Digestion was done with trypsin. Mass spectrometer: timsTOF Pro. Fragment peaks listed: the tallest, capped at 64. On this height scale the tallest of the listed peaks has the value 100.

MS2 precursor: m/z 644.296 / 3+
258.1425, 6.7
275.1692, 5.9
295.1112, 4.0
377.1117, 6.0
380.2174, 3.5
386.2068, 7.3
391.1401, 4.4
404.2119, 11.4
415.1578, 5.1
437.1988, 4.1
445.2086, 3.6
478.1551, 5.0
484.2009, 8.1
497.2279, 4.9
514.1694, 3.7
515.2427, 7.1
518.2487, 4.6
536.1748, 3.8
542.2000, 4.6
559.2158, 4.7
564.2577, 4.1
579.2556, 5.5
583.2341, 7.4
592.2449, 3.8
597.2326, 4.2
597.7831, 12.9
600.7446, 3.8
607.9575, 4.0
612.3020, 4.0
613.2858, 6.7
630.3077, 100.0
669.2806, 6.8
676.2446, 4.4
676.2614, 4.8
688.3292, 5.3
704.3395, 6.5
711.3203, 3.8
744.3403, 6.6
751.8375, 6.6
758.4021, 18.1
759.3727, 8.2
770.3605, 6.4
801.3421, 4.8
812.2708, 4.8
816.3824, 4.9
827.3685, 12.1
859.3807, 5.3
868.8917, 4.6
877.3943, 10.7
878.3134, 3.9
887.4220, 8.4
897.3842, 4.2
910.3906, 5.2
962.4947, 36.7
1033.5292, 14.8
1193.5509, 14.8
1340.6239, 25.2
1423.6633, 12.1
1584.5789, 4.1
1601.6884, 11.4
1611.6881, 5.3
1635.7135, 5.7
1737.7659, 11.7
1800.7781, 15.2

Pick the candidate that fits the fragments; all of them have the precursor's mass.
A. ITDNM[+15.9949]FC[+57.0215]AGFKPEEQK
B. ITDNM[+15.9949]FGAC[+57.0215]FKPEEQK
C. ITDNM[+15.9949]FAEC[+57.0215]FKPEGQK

Answer: A, ITDNM[+15.9949]FC[+57.0215]AGFKPEEQK.

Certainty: 99%
Fragment assignments: 275.17: y2; 404.21: y3; 630.31: y5; 758.40: y6; 962.49: y8; 1033.53: y9; 1193.55: y10; 1340.62: y11; 744.34: y12²⁺; 1601.69: y13; 801.34: y13²⁺; 258.14: y2-NH3; 386.21: y3-H2O; 515.24: y4-H2O; 612.30: y5-H2O; 613.29: y5-NH3; 1423.66: y12-CH4SO; 1800.78: y15-NH3; 295.11: int(M[+15.9949]F); 377.11: int(DNM[+15.9949]); 478.16: int(TDNM[+15.9949]); 484.20: int(PEEQ)